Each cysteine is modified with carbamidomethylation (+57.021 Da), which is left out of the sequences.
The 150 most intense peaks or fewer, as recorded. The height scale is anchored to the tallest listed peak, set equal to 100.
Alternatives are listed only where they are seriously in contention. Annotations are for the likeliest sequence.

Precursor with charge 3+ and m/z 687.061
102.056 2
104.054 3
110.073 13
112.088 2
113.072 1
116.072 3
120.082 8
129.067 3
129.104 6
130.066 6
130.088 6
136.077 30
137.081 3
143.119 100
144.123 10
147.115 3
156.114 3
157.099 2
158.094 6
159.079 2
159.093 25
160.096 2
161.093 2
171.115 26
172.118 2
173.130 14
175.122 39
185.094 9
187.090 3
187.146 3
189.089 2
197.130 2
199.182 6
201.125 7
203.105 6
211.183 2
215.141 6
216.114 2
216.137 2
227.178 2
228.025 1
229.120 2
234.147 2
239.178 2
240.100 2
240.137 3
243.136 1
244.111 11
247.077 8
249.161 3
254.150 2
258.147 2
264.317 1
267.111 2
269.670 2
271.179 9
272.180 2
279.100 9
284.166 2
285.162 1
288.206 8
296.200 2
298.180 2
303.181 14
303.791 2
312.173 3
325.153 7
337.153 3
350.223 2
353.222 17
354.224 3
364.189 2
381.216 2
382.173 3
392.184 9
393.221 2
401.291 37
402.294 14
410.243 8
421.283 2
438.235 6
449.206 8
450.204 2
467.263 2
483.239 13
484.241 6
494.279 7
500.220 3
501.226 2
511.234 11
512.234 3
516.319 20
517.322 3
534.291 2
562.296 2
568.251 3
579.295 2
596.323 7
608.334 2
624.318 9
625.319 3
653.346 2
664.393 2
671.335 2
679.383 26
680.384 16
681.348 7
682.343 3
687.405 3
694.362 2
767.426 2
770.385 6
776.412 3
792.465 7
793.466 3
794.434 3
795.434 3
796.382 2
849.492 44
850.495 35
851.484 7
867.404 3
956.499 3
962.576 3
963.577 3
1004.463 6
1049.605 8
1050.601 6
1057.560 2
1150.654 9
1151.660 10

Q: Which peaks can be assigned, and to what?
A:
- y1 +R, 175.12
- y2 +L, 288.21
- y3 +I, 401.29
- y4 +D, 516.32
- y5 +Y, 679.38
- y6 +L, 792.47
- y7 +G, 849.49
- y8 +I, 962.58
- y9 +S, 1049.61
- y10 +T, 1150.65
- y1-NH3, 158.09
- y2-NH3, 271.18
- internal SIG-H2O, 240.14
- internal SIG, 258.15
- internal ING, 285.16
- internal LYD, 392.18
- internal GLYD, 449.21
- imm. R-NH3, 112.09
- imm. Y, 136.08
- imm. W, 159.09
- imm. Y 13C, 137.08
- imm. W 13C, 160.10
- y2-NH3 13C, 272.18
- y3 13C, 402.29
- internal GLYD 13C, 450.20
- y4 13C, 517.32
- y5 13C, 680.38
- y6 13C, 793.47
- y7 13C, 850.50
- y7 13C2, 851.48
- y8 13C, 963.58
- y9 13C, 1050.60
- y10 13C, 1151.66

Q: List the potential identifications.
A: (+42.01)-IINGLGWITSIGLYDILR
Confidence: 0.99

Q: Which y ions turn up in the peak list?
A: y1, y2, y3, y4, y5, y6, y7, y8, y9 and y10.

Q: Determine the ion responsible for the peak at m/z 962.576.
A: m/z 962.576 represents y8, namely the last 8 residues (IGLYDILR), charge 1+.